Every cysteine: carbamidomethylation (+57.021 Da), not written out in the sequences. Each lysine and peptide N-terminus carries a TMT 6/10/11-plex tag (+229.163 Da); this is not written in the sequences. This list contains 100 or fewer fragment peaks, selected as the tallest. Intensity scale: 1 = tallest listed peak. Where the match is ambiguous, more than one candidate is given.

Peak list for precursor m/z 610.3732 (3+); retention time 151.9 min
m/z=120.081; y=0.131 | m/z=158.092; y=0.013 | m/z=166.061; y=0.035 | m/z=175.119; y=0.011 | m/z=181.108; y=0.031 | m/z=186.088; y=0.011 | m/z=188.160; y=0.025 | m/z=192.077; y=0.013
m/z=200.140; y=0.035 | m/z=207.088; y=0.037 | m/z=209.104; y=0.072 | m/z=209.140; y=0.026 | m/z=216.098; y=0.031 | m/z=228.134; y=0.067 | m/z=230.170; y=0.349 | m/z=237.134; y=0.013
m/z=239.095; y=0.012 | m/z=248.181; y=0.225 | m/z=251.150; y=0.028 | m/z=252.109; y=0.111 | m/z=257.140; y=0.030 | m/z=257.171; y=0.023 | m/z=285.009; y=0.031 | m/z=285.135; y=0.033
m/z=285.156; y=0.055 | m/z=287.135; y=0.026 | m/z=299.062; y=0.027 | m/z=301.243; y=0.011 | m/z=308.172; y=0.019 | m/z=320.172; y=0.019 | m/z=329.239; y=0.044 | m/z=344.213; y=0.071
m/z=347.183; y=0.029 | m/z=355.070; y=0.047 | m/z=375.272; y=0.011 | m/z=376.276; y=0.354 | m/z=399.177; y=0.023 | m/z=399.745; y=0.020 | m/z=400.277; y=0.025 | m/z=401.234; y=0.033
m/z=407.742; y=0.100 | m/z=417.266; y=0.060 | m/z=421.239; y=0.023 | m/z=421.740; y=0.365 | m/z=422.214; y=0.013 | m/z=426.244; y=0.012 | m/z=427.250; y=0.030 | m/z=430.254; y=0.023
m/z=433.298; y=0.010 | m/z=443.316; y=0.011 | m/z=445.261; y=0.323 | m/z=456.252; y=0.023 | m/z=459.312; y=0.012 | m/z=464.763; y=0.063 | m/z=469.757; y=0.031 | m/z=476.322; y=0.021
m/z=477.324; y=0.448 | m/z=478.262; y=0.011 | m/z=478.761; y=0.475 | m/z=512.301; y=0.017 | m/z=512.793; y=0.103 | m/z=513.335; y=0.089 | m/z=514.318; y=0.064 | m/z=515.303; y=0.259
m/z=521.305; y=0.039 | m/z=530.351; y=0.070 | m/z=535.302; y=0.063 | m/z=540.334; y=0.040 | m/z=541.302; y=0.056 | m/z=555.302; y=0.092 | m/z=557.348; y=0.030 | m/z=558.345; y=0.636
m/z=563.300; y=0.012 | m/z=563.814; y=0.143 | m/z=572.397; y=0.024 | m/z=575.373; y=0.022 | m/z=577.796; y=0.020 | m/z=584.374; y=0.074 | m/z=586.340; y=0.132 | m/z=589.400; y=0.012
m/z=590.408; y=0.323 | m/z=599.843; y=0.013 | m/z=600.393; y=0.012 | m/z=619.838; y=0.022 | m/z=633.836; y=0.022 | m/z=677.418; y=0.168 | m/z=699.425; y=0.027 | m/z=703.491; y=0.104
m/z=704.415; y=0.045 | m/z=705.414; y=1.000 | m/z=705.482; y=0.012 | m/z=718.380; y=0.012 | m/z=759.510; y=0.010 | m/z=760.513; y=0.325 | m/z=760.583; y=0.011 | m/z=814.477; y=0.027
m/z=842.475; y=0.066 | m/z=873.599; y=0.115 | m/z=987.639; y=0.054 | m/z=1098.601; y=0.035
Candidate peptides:
1) NTLFHNLGLLTK - confident
PTMs: only the fixed ones | Chemical formula: C79[13C]8H143N19[15N]2O21 | Precursor mass error: +0.1 ppm | Matched intensity: 72% | Backbone bonds with an ion: 11 of 11 | From protein: Cell surface hyaluronidase CEMIP2 (CEMIP2, Q9UHN6) | Residues: 615-626 | Neutral mass: 1828.098 Da
Explained peaks:
376.276	y1
477.324	y2
590.408	y3
703.491	y4
760.513	y5
873.599	y6
987.639	y7
344.213	b1
445.261	b2
558.345	b3
705.414	b4
842.475	b5
421.740	b5 2+
478.761	b6 2+
535.302	b7 2+
563.814	b8 2+
459.312	y2-H2O
572.397	y3-H2O
427.250	b2-H2O
540.334	b3-H2O
469.757	b6-H2O 2+
555.302	b8-NH3 2+
417.266	a2
530.351	a3
677.418	a4
814.477	a5
200.140	int. NL-CO
228.134	int. NL
252.109	int. HN
257.140	int. FH-CO
285.135	int. FH
285.156	int. NLG
399.177	int. FHN
422.214	int. HNLG
120.081	imm. F
230.170	cleaved tag

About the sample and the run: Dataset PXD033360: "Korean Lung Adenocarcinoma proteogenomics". The origin of the sample is Homo sapiens. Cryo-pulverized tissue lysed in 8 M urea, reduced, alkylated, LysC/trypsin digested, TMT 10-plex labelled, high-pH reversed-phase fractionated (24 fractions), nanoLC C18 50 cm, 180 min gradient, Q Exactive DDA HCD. The digesting enzyme was trypsin. The peptide ions were fragmented by HCD; the mass spectrometer was Q Exactive.